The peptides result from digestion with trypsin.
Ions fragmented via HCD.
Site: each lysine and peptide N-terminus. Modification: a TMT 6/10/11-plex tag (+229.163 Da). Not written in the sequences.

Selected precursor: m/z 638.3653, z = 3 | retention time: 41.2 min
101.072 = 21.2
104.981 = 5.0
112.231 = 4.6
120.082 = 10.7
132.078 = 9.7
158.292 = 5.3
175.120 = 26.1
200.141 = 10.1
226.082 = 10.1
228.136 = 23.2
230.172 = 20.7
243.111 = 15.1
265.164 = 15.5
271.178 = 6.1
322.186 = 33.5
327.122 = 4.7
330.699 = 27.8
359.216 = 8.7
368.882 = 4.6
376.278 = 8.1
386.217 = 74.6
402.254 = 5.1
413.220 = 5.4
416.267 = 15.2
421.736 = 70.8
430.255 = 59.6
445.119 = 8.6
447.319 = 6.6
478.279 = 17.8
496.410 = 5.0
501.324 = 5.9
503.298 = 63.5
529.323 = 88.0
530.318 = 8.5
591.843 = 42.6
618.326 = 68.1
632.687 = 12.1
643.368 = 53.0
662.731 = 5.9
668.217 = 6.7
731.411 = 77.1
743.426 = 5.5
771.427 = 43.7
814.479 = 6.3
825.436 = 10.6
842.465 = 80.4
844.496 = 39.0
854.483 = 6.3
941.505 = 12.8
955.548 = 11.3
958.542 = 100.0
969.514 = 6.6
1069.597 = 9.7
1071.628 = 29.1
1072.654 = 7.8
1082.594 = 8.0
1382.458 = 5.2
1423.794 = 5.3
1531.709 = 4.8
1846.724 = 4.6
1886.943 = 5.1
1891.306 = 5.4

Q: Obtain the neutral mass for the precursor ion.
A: It comes to 1912.074 Da, via (m/z − 1.00728) × 3.

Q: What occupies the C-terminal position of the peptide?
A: Arginine, i.e. R.

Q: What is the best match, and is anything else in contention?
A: EAVNQAINLLDSGALR
Confidence: near certain
Runners-up: none

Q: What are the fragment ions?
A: 101.072 (immonium Q) | 175.120 (y1) | 200.141 (internal IN-CO) | 228.136 (internal IN) | 230.172 (intact tag) | 243.111 (internal NQ) | 271.178 (y2-NH3) | 359.216 (b1) | 413.220 (internal AVNQ) | 416.267 (y4) | 430.255 (b2) | 501.324 (a3) | 503.298 (y5) | 529.323 (b3) | 618.326 (y6) | 632.687 (precursor-NH3³⁺) | 643.368 (b4) | 731.411 (y7) | 771.427 (b5) | 825.436 (b6-NH3) | 842.465 (b6) | 844.496 (y8) | 941.505 (y9-NH3) | 955.548 (b7) | 958.542 (y9) | 1069.597 (b8) | 1071.628 (y10)

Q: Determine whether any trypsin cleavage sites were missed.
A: No missed sites.

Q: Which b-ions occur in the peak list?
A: b1, b2, b3, b4, b5, b6, b7 and b8.